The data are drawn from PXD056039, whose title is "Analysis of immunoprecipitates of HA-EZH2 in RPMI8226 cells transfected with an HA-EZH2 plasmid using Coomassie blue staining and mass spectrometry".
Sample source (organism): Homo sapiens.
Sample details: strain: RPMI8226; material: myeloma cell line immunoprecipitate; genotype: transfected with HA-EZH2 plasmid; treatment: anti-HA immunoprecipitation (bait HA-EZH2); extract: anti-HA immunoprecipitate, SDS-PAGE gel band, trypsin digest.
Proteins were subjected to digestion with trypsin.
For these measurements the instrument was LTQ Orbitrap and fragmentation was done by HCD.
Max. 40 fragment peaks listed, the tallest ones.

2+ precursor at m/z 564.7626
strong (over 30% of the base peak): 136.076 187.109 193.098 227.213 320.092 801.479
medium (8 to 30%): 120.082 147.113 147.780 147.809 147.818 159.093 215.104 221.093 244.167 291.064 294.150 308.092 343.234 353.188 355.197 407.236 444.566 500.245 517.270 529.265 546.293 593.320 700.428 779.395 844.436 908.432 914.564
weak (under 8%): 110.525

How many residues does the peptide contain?
Residue count: 8.

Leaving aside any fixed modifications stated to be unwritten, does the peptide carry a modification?
Yes, oxidation on M7.

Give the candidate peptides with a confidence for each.
GYEWWLM[Oxidation]K
Confidence: confident

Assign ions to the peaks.
imm Y = 136.08 | y_1 = 147.11 | imm W = 159.09 | a_2 = 193.10 | b_2 = 221.09 | y_2 = 294.15 | y_3-CH4SO = 343.23 | y_3 = 407.24 | y_4 = 593.32 | y_5 = 779.40 | y_6-CH4SO = 844.44 | y_6 = 908.43

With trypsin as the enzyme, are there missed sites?
Missed cleavages: none.